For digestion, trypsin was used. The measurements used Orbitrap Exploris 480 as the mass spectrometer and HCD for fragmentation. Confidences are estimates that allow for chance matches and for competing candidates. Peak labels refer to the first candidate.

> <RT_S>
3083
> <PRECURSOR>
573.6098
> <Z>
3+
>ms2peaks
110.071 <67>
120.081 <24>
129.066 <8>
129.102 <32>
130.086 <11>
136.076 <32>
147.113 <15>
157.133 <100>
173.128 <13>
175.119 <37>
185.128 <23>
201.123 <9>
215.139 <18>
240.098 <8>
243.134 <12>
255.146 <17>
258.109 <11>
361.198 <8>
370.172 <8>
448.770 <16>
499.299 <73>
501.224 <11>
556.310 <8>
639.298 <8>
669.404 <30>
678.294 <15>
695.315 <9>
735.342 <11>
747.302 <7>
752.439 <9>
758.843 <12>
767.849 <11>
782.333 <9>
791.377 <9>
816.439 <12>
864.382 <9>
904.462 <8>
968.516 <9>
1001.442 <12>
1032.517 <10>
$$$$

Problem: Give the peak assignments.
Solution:
mz,ion
110.071,imm(H)
136.076,imm(Y)
157.133,a2
185.128,b2
215.139,internal IE-CO
240.098,internal EQ-H2O
243.134,internal IE
255.146,y2
258.109,internal EQ
370.172,y3
501.224,y8++
639.298,y10++
735.342,y6
758.843,y12-H2O++
767.849,y12++
864.382,y7
1001.442,y8

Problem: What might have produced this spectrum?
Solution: AIEQYLHEHEVDHV
ID confidence: almost certain, 99%